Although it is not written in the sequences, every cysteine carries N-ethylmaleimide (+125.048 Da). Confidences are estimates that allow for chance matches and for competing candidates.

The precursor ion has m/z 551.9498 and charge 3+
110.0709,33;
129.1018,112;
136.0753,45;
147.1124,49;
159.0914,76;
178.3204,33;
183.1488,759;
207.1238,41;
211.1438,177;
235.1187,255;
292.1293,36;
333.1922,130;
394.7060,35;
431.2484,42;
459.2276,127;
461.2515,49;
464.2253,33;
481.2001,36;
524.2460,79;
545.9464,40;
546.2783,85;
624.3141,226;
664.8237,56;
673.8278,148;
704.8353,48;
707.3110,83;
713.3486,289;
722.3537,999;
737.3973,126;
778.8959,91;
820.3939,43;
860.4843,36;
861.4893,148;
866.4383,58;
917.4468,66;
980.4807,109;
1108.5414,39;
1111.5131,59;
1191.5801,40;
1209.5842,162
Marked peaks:
* 722.3537 = y11(2+)
* 183.1488 = a2
* 713.3486 = y11-H2O(2+)
* 235.1187 = internal-PH
* 624.3141 = y4
* 211.1438 = b2
* 1209.5842 = y9
* 673.8278 = y10(2+)
* 333.1922 = y2
* 459.2276 = b8(2+)
* 737.3973 = y5
* 129.1018 = y1-H2O
* 980.4807 = y7
* 778.8959 = y12(2+)
* 546.2783 = p-NH3(3+)
* 707.3110 = internal-PHTQNE
* 159.0914 = imm W
* 917.4468 = b8
* 866.4383 = y6
* 664.8237 = y10-H2O(2+)
* 461.2515 = y3
* 147.1124 = y1
* 136.0753 = imm Y
* 207.1238 = internal-PH-CO
* 1191.5801 = y9-H2O
* 545.9464 = p-H2O(3+)
* 1108.5414 = y8
* 292.1293 = internal-YQ
* 394.7060 = b7(2+)
* 110.0709 = imm H
* 464.2253 = internal-PHTQ
Candidates:
#1 PIPHTQNEIYQWK 99%
Modified residues: none; Molecular formula: C77H112N20O21; Precursor mass error: -2.1 ppm; Bonds covered: 12 of 12; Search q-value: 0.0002; Stretches of unproven order: none

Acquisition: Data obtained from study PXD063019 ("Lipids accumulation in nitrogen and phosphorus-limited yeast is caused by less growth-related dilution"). Species listed for the study: Yarrowia lipolytica and Rhodotorula toruloides. The proteins had been digested by trypsin. The technique used to fragment the peptides was HCD.